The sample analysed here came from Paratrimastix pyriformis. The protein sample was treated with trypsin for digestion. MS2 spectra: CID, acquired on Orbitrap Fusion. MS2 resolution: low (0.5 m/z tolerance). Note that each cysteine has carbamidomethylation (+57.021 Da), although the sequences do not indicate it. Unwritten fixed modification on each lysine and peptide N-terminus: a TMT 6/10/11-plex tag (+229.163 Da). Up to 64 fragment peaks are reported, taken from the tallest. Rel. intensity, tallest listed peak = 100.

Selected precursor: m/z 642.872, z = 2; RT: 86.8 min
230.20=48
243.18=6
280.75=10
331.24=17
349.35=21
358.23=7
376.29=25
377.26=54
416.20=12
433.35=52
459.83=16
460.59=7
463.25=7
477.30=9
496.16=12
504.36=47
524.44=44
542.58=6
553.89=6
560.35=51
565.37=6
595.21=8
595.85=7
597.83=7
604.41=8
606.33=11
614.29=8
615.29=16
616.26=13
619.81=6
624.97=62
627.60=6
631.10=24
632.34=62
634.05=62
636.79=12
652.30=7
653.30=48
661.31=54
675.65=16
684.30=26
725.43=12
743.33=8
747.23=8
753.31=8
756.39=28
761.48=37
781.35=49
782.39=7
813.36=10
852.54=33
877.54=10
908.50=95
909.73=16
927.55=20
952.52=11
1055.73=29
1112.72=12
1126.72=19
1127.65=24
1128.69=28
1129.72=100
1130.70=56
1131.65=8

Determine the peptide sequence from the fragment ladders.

The precursor, m/z 642.872 with charge state 2+, has neutral mass 1283.729 Da.

y ladder, starting at 19.018 for water plus a proton, read from the C-terminus:
y1 376.29: +357.27 = K(+229.16)
y2 433.35: +57.06 = G
y3 504.36: +71.01 = A
y4 632.34: +127.98 = Q
y5 761.48: +129.14 = E
y6 908.50: +147.02 = F
From the end of the y ladder to the whole peptide (MH+): 376.24 = F with the terminal +229.16

b ions: N-terminus first, starting mass one proton (1.007):
b1 377.26: +376.25 = F with the terminal +229.16
b2 524.44: +147.18 = F
b3 653.30: +128.86 = E
b4 781.35: +128.05 = Q
b5 852.54: +71.19 = A
Last b ion to MH+ minus water: 414.19 = perhaps G + K(+229.16) (order unknown)

The peptide that matches is FFEQAGK, with a calculated mass of 1283.728 Da.

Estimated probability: 99%
Peak labels: 349.35 [a1] | 358.23 [y1-H2O] | 376.29 [y1] | 377.26 [b1] | 416.20 [y2-NH3] | 433.35 [y2] | 504.36 [y3] | 524.44 [b2] | 632.34 [y4] | 634.05 [precursor-H2O 2+] | 653.30 [b3] | 761.48 [y5] | 781.35 [b4] | 782.39 [b4 M+1] | 852.54 [b5] | 908.50 [y6]